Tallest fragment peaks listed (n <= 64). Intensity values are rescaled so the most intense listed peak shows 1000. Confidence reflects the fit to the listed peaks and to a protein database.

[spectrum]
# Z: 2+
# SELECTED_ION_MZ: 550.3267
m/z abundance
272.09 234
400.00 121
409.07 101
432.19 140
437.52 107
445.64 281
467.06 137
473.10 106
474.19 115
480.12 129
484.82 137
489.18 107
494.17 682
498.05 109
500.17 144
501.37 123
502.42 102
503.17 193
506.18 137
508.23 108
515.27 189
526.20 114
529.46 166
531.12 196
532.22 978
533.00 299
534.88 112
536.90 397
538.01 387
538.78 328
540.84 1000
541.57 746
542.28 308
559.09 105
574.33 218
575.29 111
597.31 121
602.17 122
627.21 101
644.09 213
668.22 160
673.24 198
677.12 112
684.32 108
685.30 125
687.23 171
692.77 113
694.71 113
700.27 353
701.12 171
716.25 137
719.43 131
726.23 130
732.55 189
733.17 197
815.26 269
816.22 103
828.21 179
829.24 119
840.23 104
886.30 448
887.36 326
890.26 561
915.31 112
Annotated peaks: 432.19 y4+, 489.18 y5+, 716.25 y7+, 886.30 y9+, 668.22 b7+, 540.84 prec-H2O++, 542.28 prec-NH3++, 887.36 y9+ M+1
Ranked matches: {"NVGINLGSVVK": "strong"}
PTMs: none; Calculated monoisotopic mass: 1098.6397 Da; Matched intensity: 19%; Cleavages seen: 4 of 10; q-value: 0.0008; Protein: Histidine decarboxylase (KP509_17G003300, A0A8T2SSD4); Protein positions: 26-36; Measured neutral mass: 1098.639 Da; Order not fixed by the main ion series: N1-V2, G3-I4, N5-L6, S8-K11

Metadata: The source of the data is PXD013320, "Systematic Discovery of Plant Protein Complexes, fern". Sample from Ceratopteris richardii. Recorded for this sample: run type: fraction series; material: frond extract; extract: native extract, size exclusion chromatography. Protease: trypsin. Analysis was carried out on Orbitrap Fusion. MS2 resolution: low (0.5 m/z tolerance).